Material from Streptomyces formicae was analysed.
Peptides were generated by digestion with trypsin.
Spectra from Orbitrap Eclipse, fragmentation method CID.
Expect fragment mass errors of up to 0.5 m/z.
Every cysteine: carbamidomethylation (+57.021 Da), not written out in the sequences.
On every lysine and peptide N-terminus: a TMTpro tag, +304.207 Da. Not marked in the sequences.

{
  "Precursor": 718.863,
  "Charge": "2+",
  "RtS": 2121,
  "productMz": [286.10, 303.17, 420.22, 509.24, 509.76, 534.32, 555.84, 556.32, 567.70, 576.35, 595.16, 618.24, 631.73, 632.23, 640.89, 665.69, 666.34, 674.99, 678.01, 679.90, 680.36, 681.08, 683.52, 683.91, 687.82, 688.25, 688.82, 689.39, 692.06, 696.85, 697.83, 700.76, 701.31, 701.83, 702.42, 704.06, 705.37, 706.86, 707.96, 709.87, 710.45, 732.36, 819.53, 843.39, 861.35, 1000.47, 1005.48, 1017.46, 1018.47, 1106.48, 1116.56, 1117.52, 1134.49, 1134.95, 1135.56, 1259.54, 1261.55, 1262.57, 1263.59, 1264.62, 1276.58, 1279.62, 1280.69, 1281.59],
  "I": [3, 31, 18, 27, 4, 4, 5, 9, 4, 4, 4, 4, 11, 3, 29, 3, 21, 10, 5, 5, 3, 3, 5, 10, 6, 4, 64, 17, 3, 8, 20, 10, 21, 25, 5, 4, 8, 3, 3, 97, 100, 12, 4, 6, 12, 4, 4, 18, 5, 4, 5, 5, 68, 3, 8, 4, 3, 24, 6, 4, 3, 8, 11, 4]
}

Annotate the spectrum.
303.17 (y2 +QR) | 618.24 (y4 +WE) | 732.36 (y5 +N) | 861.35 (y6 +E) | 1017.46 (y7 +R) | 509.24 (y7^2) | 420.22 (b1 +D) | 576.35 (b2 +R) | 705.37 (b3 +E) | 819.53 (b4 +N) | 1005.48 (b5 +W) | 1134.49 (b6 +E) | 1262.57 (b7 +Q) | 631.73 (b7^2) | 286.10 (y2-NH3) | 843.39 (y6-H2O) | 1000.47 (y7-NH3) | 688.25 (b3-NH3) | 1116.56 (b6-H2O) | 709.87 (precursor-H2O^2) | 1018.47 (y7 iso1) | 1263.59 (b7 iso1)

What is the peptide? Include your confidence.
DRENWEQR
P(correct): 0.99
Next best: none in contention

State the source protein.
Helicase-like (KY5_6034, A0A291QHH6), residues 1032 to 1039.